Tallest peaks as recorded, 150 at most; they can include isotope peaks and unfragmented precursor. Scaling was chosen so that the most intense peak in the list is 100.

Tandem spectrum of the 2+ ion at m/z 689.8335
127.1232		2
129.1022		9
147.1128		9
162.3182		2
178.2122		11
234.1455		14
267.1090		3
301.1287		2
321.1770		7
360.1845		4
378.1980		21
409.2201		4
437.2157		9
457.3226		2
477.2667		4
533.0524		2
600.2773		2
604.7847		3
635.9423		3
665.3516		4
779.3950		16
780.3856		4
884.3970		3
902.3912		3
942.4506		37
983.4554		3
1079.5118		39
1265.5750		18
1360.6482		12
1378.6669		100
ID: LGEHYNSTVGSSK (confident)
Formula: C58H91N17O22
Precursor error: -0.0 ppm
Explained intensity: 90%
Bonds covered: 11 of 12
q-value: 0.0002
Protein match: ubiquitinyl hydrolase 1 (LOC113493448, A0A7E5VG09)
Species: Trichoplusia ni
Order not fixed by the main ion series: S7-T8
Interpreted peaks: 147.1128 (y1); 234.1455 (y2); 321.1770 (y3); 378.1980 (y4); 477.2667 (y5); 665.3516 (y7); 779.3950 (y8); 942.4506 (y9); 1079.5118 (y10); 604.7847 (y11(2+)); 1265.5750 (y12); 437.2157 (b4); 600.2773 (b5); 902.3912 (b8); 129.1022 (y1-18); 360.1845 (y4-18); 884.3970 (b8-18); 983.4554 (b9-18); 409.2201 (a4); 1378.6669 (parent); 267.1090 (int. EH); 301.1287 (int. HY)

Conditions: The study covers Spodoptera frugiperda and Trichoplusia ni. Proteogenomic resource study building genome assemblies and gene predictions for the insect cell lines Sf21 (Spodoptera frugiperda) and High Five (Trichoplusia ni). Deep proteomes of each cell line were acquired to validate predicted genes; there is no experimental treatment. Experimental condition: strain: High Five; material: cells; extract: tryptic peptides, high pH reversed-phase prefractionated; method: MaxQuant Andromeda peak list, HCD FTMS. Protease for the digest: trypsin. Charge deconvolution was applied to those fragments whose charge was readable.